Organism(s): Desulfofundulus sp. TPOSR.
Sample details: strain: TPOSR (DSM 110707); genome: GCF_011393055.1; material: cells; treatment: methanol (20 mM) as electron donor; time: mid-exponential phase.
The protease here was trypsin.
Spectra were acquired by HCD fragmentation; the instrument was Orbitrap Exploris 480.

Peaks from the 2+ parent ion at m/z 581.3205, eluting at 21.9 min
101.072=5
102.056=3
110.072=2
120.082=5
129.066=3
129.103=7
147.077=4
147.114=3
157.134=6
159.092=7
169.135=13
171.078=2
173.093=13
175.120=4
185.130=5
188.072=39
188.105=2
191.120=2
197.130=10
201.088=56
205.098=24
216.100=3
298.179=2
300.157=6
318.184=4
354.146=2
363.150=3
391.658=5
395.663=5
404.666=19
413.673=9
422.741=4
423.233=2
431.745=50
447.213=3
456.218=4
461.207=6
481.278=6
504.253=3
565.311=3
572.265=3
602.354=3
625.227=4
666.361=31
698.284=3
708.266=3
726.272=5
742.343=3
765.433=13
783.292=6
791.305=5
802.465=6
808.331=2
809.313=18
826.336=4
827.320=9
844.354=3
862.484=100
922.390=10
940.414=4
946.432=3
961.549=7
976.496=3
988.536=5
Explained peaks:
| m/z | ion |
|---|---|
| 102.056 | E immonium |
| 169.135 | internal-VP-CO |
| 173.093 | a2 |
| 175.120 | y1 |
| 188.105 | internal-TN-CO |
| 197.130 | internal-VP |
| 201.088 | b2 |
| 216.100 | internal-TN |
| 298.179 | internal-PVT |
| 300.157 | b3 |
| 422.741 | y7-H2O^2 |
| 423.233 | y7-NH3^2 |
| 431.745 | y7^2 |
| 481.278 | y8^2 |
| 565.311 | y4 |
| 666.361 | y5 |
| 765.433 | y6 |
| 862.484 | y7 |
| 961.549 | y8 |
Peptide candidates: {"AEVPVTNLYR": 0.99}
Modifications: none | Share of listed intensity explained: 54% | Cleavages seen: 6 of 9 | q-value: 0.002 | Specificity: one end was not made by the enzyme | Order not fixed by the main ion series: A1-E2, N7-Y9